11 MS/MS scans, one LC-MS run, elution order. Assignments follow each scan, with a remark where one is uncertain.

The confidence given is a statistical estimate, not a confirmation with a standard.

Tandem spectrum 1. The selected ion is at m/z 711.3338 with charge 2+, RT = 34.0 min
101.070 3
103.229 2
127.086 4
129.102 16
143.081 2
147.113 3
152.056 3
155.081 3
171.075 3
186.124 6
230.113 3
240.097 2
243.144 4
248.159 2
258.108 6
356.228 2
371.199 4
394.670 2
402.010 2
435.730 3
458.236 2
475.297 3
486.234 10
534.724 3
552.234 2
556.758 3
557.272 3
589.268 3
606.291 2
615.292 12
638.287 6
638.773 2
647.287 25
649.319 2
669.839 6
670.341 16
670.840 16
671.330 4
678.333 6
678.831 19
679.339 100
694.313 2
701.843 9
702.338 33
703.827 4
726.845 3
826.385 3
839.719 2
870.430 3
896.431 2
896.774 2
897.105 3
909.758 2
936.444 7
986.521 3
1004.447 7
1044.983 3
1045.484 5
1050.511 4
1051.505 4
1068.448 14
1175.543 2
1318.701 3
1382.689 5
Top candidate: VRDDLRDEM(ox)EK
Est. probability: 80%
Other contenders: something else, 20%
Identified fragments: [(147.113, "y1"), (552.234, "y4"), (936.444, "y7"), (371.199, "b3"), (486.234, "b4"), (870.430, "b7"), (435.730, "b7^2"), (638.287, "b10^2"), (129.102, "y1-H2O"), (458.236, "a4"), (679.339, "precursor-CH4SO^2"), (702.338, "precursor-H2O^2")]

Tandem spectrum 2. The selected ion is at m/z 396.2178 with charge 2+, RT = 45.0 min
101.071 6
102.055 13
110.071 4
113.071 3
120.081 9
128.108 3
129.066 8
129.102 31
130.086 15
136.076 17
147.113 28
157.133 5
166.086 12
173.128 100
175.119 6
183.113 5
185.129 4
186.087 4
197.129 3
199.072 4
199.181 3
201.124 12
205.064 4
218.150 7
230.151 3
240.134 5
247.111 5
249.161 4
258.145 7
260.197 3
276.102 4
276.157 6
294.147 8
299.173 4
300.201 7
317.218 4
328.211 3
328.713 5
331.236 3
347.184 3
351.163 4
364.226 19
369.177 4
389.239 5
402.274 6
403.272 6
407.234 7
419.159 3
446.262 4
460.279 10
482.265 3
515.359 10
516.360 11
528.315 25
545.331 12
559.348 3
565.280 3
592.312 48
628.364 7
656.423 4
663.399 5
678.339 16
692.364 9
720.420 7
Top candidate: VM(ox)VEGLK
Est. probability: 90%
Share of listed intensity explained: 22%; Bonds covered: 6 of 6
Identified fragments: [(147.113, "y1"), (260.197, "y2"), (317.218, "y3"), (446.262, "y4"), (545.331, "y5"), (692.364, "y6"), (247.111, "b2"), (129.102, "y1-H2O"), (130.086, "y1-NH3"), (628.364, "y6-CH4SO"), (183.113, "b2-CH4SO"), (102.055, "immonium E")]
Probably mixed in: AGM(ox)IALAK/2 at m/z 395.73, with b2 129.066, y2 218.150, b3 276.102, y3 331.236, y4 402.274, y5 515.359

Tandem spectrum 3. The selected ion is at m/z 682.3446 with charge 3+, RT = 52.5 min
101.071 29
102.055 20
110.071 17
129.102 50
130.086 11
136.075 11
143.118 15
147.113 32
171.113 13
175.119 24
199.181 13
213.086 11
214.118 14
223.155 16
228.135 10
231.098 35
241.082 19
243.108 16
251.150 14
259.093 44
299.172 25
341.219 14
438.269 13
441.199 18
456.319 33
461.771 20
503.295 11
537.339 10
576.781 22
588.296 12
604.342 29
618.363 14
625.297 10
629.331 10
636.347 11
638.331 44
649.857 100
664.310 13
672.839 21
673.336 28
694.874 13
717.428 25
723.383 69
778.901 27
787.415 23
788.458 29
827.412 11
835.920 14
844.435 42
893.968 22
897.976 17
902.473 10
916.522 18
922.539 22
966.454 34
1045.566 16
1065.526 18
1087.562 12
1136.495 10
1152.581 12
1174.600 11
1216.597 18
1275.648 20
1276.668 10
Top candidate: EEVNQGLTEEQALTEAKR
Est. probability: 99%
Share of listed intensity explained: 49%; Bonds covered: 14 of 17
Identified fragments: [(175.119, "y1"), (503.295, "y4"), (604.342, "y5"), (717.428, "y6"), (788.458, "y7"), (916.522, "y8"), (1045.566, "y9"), (1174.600, "y10"), (1275.648, "y11"), (638.331, "y11^2"), (694.874, "y12^2"), (723.383, "y13^2"), (787.415, "y14^2"), (844.435, "y15^2"), (893.968, "y16^2"), (259.093, "b2"), (629.331, "y11-H2O^2"), (778.901, "y14-NH3^2"), (835.920, "y15-NH3^2"), (241.082, "b2-H2O"), (102.055, "a1"), (231.098, "a2"), (143.118, "int. GL-CO"), (171.113, "int. GL"), (214.118, "int. VN"), (243.108, "int. NQ"), (299.172, "int. QGL"), (101.071, "immonium Q")]

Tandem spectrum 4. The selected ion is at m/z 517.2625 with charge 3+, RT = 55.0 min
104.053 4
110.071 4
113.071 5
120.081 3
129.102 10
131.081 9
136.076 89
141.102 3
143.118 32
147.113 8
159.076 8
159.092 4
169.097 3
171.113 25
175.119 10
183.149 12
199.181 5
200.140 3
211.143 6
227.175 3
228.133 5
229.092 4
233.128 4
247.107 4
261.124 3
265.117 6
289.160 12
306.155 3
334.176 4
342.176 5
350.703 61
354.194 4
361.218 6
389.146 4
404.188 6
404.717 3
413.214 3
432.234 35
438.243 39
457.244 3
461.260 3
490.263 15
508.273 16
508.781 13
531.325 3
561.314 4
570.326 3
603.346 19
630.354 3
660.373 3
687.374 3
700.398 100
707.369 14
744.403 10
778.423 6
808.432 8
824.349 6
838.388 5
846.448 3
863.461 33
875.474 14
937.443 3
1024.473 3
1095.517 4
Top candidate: INNLAWMSDETKK
Est. probability: 90%
Share of listed intensity explained: 7%; Bonds covered: 6 of 12
Identified fragments: [(147.113, "y1"), (838.388, "y7"), (1024.473, "y8"), (1095.517, "y9"), (228.133, "b2"), (342.176, "b3"), (129.102, "y1-H2O"), (200.140, "a2"), (104.053, "immonium M"), (159.092, "immonium W")]

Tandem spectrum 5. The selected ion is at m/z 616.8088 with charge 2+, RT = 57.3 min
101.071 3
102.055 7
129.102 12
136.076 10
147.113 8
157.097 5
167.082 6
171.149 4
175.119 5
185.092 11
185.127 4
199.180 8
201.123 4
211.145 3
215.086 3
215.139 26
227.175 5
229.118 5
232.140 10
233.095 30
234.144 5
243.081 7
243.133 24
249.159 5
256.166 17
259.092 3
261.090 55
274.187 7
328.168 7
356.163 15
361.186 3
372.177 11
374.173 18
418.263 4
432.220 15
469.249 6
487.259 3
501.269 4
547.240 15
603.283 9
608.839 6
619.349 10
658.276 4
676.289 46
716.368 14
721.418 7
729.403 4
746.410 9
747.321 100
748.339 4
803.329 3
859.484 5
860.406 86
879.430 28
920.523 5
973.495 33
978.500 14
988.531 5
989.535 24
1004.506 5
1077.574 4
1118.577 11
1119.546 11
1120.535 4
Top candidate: IDEEQVQLMK
Est. probability: 90%
Share of listed intensity explained: 7%; Bonds covered: 3 of 9
Identified fragments: [(147.113, "y1"), (1004.506, "y8"), (1119.546, "y9"), (229.118, "b2"), (129.102, "y1-H2O"), (729.403, "y6-NH3"), (201.123, "a2"), (101.071, "immonium Q"), (102.055, "immonium E")]
Probably mixed in: EMILAEDAEGR/2 at m/z 617.29, with y1 175.119, y2 232.140, b2 261.090, y3 361.186, b3 374.173, y4 432.220, b4 487.259, y6 676.289, y7 747.321, y8 860.406, y9 973.495

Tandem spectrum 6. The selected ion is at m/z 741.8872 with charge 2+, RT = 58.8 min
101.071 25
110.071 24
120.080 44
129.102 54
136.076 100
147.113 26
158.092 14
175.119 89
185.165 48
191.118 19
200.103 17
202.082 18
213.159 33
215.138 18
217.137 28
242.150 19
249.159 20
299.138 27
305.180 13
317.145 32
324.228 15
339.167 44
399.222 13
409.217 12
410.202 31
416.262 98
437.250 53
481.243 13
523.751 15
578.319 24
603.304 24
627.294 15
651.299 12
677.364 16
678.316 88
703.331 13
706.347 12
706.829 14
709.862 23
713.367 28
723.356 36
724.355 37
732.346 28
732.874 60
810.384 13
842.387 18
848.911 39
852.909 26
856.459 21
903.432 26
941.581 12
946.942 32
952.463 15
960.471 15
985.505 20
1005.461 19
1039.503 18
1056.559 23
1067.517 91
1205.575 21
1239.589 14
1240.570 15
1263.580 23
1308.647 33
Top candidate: (pyro)-QINAAESRVDLQR
Est. probability: 99%
Share of listed intensity explained: 33%; Bonds covered: 6 of 12
Identified fragments: [(175.119, "y1"), (416.262, "y3"), (437.250, "y7^2"), (339.167, "b3"), (410.202, "b4"), (481.243, "b5"), (1067.517, "b10"), (1308.647, "b12"), (158.092, "y1-NH3"), (856.459, "y7-NH3"), (985.505, "y8-NH3"), (1056.559, "y9-NH3"), (677.364, "y12-H2O^2"), (732.874, "precursor-H2O^2"), (101.071, "immonium Q")]

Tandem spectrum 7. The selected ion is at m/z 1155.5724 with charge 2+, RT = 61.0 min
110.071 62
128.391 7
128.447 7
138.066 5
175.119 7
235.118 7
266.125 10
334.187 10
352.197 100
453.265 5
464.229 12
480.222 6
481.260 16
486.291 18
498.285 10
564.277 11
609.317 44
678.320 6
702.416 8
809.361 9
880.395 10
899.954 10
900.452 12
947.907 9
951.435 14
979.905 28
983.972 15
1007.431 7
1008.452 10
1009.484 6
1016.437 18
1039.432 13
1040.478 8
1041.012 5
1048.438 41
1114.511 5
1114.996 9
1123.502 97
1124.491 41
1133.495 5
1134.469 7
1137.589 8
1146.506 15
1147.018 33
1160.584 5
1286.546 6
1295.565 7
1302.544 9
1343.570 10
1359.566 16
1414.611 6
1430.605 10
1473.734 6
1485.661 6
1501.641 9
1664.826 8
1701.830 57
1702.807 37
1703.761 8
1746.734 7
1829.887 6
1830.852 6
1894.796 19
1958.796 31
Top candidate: VMIHQPMGGAQGQASDIEITAR
Est. probability: 90%
Share of listed intensity explained: 22%; Bonds covered: 7 of 21
Identified fragments: [(175.119, "y1"), (702.416, "y6"), (1160.584, "y11"), (1473.734, "y15"), (1701.830, "y17"), (1829.887, "y18"), (983.972, "y19^2"), (481.260, "b4"), (609.317, "b5"), (453.265, "a4"), (110.071, "immonium H")]
Probably mixed in: TLHPDNMAAGPASYGM(ox)TDTMGR/2 at m/z 1155.50, with b3 352.197, y4 464.229, b5 564.277, b6 678.320, b7 809.361, b8 880.395, b9 951.435, b10 1008.452, y12 1302.544, y13 1359.566, y14 1430.605, y15 1501.641, y17 1746.734, y19 1958.796

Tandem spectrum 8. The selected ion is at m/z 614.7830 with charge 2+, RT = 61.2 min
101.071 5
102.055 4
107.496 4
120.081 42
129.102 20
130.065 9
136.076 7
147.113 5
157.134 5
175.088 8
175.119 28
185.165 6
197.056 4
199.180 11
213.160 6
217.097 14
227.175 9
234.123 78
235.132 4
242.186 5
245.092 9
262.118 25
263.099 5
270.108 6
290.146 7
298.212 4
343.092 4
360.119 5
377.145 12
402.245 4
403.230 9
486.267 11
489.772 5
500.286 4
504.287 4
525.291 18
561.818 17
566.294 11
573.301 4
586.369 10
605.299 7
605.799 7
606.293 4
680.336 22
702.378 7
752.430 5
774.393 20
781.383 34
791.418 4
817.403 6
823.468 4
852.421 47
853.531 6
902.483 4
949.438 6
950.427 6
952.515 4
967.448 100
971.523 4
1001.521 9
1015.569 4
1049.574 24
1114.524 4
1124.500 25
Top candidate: NFDATNYIDR
Est. probability: 99%
Share of listed intensity explained: 56%; Bonds covered: 9 of 9; Species: Bacteroides intestinalis
Identified fragments: [(175.119, "y1"), (290.146, "y2"), (403.230, "y3"), (566.294, "y4"), (680.336, "y5"), (781.383, "y6"), (852.421, "y7"), (967.448, "y8"), (1114.524, "y9"), (262.118, "b2"), (377.145, "b3"), (949.438, "y8-H2O"), (950.427, "y8-NH3"), (245.092, "b2-NH3"), (360.119, "b3-NH3"), (234.123, "a2"), (120.081, "immonium F"), (136.076, "immonium Y")]
Probably mixed in: ILAIDPTNATAK/2 at m/z 614.35, with y1 147.113, b2 227.175, b3 298.212, y7 702.378, y8 817.403, y10 1001.521

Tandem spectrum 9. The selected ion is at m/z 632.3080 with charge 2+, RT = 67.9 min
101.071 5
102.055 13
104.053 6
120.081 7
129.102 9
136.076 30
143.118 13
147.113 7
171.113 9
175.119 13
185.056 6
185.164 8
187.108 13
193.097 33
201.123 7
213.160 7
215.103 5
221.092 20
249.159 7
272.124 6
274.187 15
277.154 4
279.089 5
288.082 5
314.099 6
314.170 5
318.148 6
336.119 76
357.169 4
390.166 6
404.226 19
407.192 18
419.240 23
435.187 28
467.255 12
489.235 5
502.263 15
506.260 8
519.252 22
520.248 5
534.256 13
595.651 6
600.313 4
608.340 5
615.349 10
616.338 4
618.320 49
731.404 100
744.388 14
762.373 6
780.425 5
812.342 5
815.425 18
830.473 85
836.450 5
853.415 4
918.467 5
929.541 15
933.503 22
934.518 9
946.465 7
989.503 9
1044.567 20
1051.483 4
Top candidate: GIM(ox)MAELPTER
Est. probability: 90%
Share of listed intensity explained: 13%; Bonds covered: 7 of 10
Identified fragments: [(175.119, "y1"), (502.263, "y4"), (615.349, "y5"), (744.388, "y6"), (815.425, "y7"), (946.465, "y8"), (171.113, "b2"), (318.148, "b3"), (143.118, "a2"), (102.055, "immonium E"), (104.053, "immonium M")]
Probably mixed in: GYDVVIVDTAGR/2 at m/z 632.83, with b2 221.092, b3 336.119, y4 404.226, b4 435.187, y5 519.252, b5 534.256, y6 618.320, y7 731.404, y8 830.473, y9 929.541, y10 1044.567

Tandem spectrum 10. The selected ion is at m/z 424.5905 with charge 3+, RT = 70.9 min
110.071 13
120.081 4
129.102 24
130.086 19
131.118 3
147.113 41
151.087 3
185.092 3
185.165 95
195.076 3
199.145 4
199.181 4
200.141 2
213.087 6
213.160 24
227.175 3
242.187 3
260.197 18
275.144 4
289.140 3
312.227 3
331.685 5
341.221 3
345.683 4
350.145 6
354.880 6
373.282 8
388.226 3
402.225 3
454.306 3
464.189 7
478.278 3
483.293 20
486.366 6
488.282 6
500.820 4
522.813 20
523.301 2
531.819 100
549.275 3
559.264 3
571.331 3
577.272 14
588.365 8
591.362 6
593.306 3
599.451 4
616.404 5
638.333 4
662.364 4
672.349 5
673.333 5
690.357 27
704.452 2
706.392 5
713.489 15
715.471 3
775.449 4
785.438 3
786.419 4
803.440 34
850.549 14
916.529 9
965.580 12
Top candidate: LQSDIVDLLKK
Est. probability: 70%
Other contenders: DSLLDKLNILK, 10%; something else, 20%
Identified fragments for the leading candidate: [(147.113, "y1"), (616.404, "y5"), (715.471, "y6"), (129.102, "y1-H2O"), (130.086, "y1-NH3"), (571.331, "y10-NH3^2")]

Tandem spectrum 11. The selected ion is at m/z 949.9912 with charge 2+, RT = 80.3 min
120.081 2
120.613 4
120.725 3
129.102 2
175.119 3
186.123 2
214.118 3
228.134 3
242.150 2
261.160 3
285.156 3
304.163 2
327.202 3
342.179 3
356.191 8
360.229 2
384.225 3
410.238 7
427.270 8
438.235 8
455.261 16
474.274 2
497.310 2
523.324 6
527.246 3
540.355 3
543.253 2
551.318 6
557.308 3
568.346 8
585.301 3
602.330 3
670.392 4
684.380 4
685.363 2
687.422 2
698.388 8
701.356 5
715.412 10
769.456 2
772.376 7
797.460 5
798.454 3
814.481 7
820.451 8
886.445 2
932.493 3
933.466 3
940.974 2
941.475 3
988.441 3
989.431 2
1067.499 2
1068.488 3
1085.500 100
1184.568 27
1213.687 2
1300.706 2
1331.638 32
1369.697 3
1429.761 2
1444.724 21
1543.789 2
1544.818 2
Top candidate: AGLNVLFVPSEAPYHER
Est. probability: 99%
Share of listed intensity explained: 75%; Bonds covered: 10 of 16
Identified fragments: [(175.119, "y1"), (304.163, "y2"), (772.376, "y6"), (988.441, "y8"), (1085.500, "y9"), (543.253, "y9^2"), (1184.568, "y10"), (1331.638, "y11"), (1444.724, "y12"), (1543.789, "y13"), (242.150, "b3"), (356.191, "b4"), (455.261, "b5"), (568.346, "b6"), (715.412, "b7"), (814.481, "b8"), (1067.499, "y9-H2O"), (438.235, "b5-NH3"), (551.318, "b6-NH3"), (698.388, "b7-NH3"), (797.460, "b8-NH3"), (687.422, "a7"), (941.475, "precursor-NH3^2"), (186.123, "int. NV-CO"), (214.118, "int. NV"), (228.134, "int. LN"), (261.160, "int. LF"), (285.156, "int. GLN"), (327.202, "int. LNV"), (360.229, "int. VLF"), (384.225, "int. GLNV"), (474.274, "int. NVLF"), (120.081, "immonium F")]

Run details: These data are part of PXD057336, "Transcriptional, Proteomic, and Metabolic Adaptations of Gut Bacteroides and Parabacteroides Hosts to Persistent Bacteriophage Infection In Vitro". Proteins were proteolysed with trypsin. Peptides were fragmented with HCD and the spectra were recorded on Orbitrap Exploris 480.